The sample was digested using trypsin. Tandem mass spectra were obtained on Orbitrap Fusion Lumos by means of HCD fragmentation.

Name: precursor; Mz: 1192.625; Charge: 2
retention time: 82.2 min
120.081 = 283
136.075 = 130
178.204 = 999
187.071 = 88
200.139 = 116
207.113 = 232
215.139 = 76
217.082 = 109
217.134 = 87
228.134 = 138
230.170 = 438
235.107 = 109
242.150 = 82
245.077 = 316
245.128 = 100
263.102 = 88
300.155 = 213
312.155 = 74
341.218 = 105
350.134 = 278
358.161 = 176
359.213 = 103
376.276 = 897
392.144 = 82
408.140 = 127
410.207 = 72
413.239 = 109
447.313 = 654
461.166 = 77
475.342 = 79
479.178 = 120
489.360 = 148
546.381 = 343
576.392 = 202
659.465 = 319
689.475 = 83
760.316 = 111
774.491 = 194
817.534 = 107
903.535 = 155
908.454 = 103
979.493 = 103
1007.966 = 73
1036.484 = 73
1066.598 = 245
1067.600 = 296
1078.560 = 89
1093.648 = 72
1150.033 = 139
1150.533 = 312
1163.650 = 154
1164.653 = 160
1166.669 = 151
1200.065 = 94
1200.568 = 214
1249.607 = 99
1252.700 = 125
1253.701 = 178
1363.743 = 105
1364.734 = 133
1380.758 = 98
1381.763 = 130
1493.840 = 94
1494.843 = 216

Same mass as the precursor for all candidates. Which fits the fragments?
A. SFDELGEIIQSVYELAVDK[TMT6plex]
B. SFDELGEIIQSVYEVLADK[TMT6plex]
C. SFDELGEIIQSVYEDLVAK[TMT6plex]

Answer: C

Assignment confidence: 0.99
Fragment matches: 120.081 imm. F | 136.075 imm. Y | 207.113 a2 | 230.170 cleaved tag | 235.107 b2 | 300.155 internal ELG | 350.134 b3 | 358.161 internal DEL | 376.276 y1 | 392.144 internal FDE | 408.140 internal YED | 413.239 internal LGEI | 447.313 y2 | 461.166 b4-18 | 479.178 b4 | 546.381 y3 | 659.465 y4 | 760.316 b7-18 | 774.491 y5 | 903.535 y6 | 1066.598 y7 | 1067.600 y7 isotope | 1252.700 y9 | 1253.701 y9 isotope | 1363.743 y10-17 | 1380.758 y10 | 1381.763 y10 isotope | 1493.840 y11